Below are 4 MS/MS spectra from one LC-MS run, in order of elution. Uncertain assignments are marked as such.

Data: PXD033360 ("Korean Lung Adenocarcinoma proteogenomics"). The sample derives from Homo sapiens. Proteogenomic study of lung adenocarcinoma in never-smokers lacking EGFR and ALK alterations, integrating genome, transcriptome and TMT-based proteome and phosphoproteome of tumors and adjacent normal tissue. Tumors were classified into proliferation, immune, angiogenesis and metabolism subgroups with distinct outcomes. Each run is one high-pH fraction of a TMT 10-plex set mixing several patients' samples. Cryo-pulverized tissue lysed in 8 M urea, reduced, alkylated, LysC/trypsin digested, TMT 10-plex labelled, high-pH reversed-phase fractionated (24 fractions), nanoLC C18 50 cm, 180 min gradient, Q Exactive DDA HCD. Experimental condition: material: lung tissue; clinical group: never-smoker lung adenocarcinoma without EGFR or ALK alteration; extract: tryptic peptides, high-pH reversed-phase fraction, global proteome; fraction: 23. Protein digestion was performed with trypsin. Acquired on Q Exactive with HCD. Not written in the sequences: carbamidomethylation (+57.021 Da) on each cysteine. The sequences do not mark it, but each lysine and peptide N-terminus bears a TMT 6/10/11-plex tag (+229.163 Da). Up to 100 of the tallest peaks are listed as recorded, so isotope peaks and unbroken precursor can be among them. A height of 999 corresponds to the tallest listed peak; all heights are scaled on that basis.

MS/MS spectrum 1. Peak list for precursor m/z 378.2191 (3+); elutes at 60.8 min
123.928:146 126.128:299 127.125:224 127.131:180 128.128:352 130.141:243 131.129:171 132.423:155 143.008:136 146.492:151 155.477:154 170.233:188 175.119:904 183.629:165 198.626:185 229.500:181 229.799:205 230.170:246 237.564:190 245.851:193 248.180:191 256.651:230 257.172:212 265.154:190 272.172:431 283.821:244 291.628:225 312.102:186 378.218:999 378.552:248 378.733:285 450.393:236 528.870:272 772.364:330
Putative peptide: none found

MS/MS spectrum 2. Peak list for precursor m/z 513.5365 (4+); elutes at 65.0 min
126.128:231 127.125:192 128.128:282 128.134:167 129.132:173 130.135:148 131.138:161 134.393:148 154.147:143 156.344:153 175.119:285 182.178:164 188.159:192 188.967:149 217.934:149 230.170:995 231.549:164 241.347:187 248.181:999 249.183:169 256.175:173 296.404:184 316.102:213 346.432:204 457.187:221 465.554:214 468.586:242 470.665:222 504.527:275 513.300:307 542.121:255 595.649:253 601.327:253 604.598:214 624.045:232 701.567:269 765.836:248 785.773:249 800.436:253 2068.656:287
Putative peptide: no confident match

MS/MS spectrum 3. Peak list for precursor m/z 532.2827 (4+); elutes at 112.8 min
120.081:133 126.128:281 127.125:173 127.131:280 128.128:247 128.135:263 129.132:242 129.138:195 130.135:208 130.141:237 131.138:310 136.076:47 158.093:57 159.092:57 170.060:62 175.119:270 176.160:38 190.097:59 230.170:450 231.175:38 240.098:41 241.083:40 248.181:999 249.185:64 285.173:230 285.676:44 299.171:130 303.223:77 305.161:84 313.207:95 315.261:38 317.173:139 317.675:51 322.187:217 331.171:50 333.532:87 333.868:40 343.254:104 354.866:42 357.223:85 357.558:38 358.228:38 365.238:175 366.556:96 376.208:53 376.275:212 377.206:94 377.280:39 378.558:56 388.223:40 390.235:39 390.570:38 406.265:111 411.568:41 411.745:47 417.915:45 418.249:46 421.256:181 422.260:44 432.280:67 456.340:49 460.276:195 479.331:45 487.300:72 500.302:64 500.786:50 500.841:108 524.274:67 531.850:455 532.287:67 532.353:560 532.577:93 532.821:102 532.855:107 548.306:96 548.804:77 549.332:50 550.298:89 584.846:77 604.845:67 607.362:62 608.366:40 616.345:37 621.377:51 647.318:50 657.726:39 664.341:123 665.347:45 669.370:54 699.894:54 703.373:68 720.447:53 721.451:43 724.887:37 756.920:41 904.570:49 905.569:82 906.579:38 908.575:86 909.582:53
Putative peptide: unassigned

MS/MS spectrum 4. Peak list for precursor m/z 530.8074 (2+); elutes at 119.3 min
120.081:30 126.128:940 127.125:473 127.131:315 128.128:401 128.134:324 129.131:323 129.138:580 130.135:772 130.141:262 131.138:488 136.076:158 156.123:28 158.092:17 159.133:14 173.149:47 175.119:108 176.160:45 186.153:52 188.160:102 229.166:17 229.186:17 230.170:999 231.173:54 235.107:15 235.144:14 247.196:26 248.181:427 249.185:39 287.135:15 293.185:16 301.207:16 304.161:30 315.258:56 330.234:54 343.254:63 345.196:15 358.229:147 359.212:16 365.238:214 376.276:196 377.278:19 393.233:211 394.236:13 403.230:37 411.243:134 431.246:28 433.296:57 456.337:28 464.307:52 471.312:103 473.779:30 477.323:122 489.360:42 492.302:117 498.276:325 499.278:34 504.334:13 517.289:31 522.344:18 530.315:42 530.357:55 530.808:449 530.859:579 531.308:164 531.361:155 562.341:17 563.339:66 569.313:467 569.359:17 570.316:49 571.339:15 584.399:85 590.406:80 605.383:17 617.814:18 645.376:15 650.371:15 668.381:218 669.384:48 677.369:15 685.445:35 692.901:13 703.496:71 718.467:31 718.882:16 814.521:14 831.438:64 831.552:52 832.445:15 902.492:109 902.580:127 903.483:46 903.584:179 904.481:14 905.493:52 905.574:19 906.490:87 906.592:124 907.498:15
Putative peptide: unidentified